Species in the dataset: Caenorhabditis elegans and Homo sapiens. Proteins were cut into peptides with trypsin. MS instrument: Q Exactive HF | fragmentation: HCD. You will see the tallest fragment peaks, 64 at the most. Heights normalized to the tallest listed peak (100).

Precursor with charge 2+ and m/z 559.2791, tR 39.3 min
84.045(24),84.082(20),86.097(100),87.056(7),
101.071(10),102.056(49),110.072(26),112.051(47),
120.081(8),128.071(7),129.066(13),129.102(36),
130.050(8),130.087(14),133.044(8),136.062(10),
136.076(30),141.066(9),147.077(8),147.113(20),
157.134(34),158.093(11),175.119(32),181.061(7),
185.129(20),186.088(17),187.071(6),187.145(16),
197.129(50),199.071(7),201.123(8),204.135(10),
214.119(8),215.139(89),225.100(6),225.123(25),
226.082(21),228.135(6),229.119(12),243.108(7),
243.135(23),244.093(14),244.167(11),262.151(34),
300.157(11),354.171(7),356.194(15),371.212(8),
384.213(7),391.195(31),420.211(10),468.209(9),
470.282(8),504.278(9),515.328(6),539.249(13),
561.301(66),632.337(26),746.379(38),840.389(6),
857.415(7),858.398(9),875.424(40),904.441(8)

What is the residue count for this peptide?
Number of residues: 10.

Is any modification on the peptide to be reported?
No, none to report.

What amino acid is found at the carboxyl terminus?
It is arginine (R).

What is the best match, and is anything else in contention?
{"ELENAGIESR": "high"}

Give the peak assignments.
immonium E-H2O (84.05); immonium L/I (86.10); immonium N (87.06); int AG-CO (101.07); a1 (102.06); int AG (129.07); y1-NH3 (158.09); y1 (175.12); int NA (186.09); a2 (215.14); b2-H2O (225.12); int EN-H2O (226.08); int NAG (243.11); b2 (243.14); int EN (244.09); y2 (262.15); int GIE (300.16); b3-H2O (354.17); int NAGI (356.19); y3 (391.20); b4-H2O (468.21); y4 (504.28); b5-H2O (539.25); y5 (561.30); y6 (632.34); y7 (746.38); y8-H2O (857.42); y8-NH3 (858.40); y8 (875.42)

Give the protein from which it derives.
NAD kinase 2, mitochondrial (nadk-2, Q9XXI5, Caenorhabditis elegans), residues 152 to 161.

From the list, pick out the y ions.
y1, y2, y3, y4, y5, y6, y7 and y8.